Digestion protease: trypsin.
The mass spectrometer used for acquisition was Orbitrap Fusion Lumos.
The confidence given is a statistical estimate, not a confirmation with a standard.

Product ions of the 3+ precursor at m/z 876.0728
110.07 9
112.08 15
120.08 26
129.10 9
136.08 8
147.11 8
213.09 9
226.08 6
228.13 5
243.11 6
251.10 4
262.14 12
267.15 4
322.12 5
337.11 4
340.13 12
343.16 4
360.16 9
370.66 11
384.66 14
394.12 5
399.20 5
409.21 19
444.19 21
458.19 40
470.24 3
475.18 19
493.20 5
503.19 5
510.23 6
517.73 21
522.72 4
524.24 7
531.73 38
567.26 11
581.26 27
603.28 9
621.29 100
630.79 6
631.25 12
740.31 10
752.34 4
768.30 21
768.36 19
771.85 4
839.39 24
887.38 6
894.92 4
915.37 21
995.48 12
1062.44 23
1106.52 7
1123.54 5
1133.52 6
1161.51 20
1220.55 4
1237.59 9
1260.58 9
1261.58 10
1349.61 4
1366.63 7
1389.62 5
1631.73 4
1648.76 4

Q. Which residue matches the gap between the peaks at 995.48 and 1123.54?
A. A difference of 128.06 is observed; it matches glutamine (Q), residue mass 128.06.

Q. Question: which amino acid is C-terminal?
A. Lysine (K).

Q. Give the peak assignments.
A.
* 621.29 = y5
* 458.19 = b7^2
* 531.73 = b8^2
* 581.26 = b9^2
* 120.08 = imm(F)
* 839.39 = y7
* 1062.44 = b8
* 915.37 = b7
* 768.30 = b6
* 1161.51 = b9
* 409.21 = y3
* 475.18 = internal PDFD
* 768.36 = y6
* 384.66 = b6^2
* 262.14 = y2
* 631.25 = b5
* 340.13 = b3
* 995.48 = y8
* 1261.58 = y20-17^2
* 740.31 = a6
* 129.10 = y1-18
* 213.09 = internal PD
* 603.28 = y5-18
* 1260.58 = b10
* 110.07 = imm(H)
* 1237.59 = y10
* 360.16 = internal FPD
* 136.08 = imm(Y)
* 147.11 = y1
* 1366.63 = y11
* 1106.52 = y9-17
* 524.24 = y4
* 1133.52 = a9
* 887.38 = a7
* 630.79 = b10^2
* 243.11 = internal NQ
* 1389.62 = b11
* 228.13 = internal K(fo)A
* 503.19 = b4
* 1123.54 = y9
* 399.20 = internal NQK(fo)
* 322.12 = b3-18
* 1349.61 = y11-17
* 343.16 = internal VEN
* 522.72 = b8-18^2
* 752.34 = b12^2
* 1631.73 = b13
* 470.24 = internal NQK(fo)A

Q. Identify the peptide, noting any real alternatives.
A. SDHYQHFFVVENQK(fo)AFPDFDK
ID confidence: 90%

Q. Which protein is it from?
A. Uncharacterized protein (CTI16_00195, A0AAJ3RGZ3), residues 140 to 160; number of other genes with the same peptide: 4.